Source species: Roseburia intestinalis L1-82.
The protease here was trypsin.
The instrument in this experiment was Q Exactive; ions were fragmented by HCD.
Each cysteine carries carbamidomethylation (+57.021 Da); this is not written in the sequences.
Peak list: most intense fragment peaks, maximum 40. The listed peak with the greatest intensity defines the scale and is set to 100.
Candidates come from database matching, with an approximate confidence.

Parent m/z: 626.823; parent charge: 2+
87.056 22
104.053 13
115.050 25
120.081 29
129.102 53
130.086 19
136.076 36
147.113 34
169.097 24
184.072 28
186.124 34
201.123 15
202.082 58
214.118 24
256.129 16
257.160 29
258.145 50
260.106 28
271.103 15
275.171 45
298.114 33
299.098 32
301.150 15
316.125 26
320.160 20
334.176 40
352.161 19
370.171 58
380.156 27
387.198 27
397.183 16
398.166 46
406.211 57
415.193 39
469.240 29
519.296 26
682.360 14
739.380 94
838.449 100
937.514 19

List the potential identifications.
{"GGSNVVGYLMQK": "99%"}

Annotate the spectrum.
  87.056 a2
  104.053 imm(M)
  115.050 b2
  129.102 y1-H2O
  130.086 y1-NH3
  136.076 imm(Y)
  147.113 y1
  184.072 b3-H2O
  186.124 int. NV-CO
  202.082 b3
  214.118 int. NV
  257.160 y2-H2O
  258.145 y2-NH3
  260.106 int. MQ
  275.171 y2
  298.114 b4-H2O
  299.098 b4-NH3
  301.150 int. SNV
  316.125 b4
  320.160 int. VGY
  334.176 int. GYL
  387.198 a5
  397.183 b5-H2O
  398.166 b5-NH3
  406.211 y3
  415.193 b5
  519.296 y4
  682.360 y5
  739.380 y6
  838.449 y7
  937.514 y8

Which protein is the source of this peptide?
Phosphoglycerate kinase (pgk, C7GDN2), residues 172 to 183.

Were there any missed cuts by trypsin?
No.

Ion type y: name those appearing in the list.
y1, y2, y3, y4, y5, y6, y7 and y8.